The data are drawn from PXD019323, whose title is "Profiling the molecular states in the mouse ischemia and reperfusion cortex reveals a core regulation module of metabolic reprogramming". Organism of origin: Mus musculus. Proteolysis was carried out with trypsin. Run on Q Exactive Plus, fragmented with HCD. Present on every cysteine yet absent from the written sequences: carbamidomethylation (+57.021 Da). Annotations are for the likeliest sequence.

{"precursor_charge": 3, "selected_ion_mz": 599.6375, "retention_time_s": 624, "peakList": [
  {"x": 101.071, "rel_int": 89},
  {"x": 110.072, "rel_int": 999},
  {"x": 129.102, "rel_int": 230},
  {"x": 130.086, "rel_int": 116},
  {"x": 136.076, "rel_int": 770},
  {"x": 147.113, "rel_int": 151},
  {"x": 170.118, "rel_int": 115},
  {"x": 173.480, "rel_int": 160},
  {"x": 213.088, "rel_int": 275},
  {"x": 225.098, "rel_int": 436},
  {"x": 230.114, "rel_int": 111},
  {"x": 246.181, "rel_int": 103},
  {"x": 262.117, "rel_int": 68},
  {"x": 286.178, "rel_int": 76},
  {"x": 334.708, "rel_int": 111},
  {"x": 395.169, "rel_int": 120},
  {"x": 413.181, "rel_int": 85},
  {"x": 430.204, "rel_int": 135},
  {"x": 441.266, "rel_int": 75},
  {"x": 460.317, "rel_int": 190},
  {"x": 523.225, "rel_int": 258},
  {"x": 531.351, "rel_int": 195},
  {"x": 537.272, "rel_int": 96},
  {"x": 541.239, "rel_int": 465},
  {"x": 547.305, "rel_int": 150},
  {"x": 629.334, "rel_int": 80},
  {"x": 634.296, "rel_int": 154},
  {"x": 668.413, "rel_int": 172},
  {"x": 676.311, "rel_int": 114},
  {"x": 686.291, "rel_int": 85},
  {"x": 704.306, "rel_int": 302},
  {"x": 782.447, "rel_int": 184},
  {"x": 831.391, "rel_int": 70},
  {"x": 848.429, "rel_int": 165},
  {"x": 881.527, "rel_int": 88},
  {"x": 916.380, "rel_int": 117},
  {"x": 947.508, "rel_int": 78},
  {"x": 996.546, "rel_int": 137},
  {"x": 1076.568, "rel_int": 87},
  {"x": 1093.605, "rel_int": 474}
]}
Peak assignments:
mz,ion
101.07,immonium Q
110.07,immonium H
129.10,y1-H2O
130.09,y1-NH3
136.08,immonium Y
147.11,y1
213.09,internal PD
225.10,b2
230.11,internal TQ
246.18,y2
262.12,b5-H2O(2+)
286.18,internal AK[hydroxyisobutyryl]
334.71,y5(2+)
395.17,b4-H2O
413.18,b4
441.27,y7(2+)
460.32,y3
523.23,b5-H2O
531.35,y4
541.24,b5
547.31,y9(2+)
634.30,internal PDVNHA
668.41,y5
676.31,a6
686.29,b6-H2O
704.31,b6
782.45,y6
881.53,y7
916.38,b8
996.55,y8
1076.57,y9-NH3
1093.61,y9
Top candidate: HSSTQYPDVNHAK[hydroxyisobutyryl]VK
ID confidence: 0.90
Mods: hydroxyisobutyrylation on K13
Chemical formula: C78H121N23O26
Precursor error: +3.0 ppm
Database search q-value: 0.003
Measured neutral mass: 1795.891 Da
Termini: one end was not made by the enzyme
Order taken from the database: H1-S2, S3-T4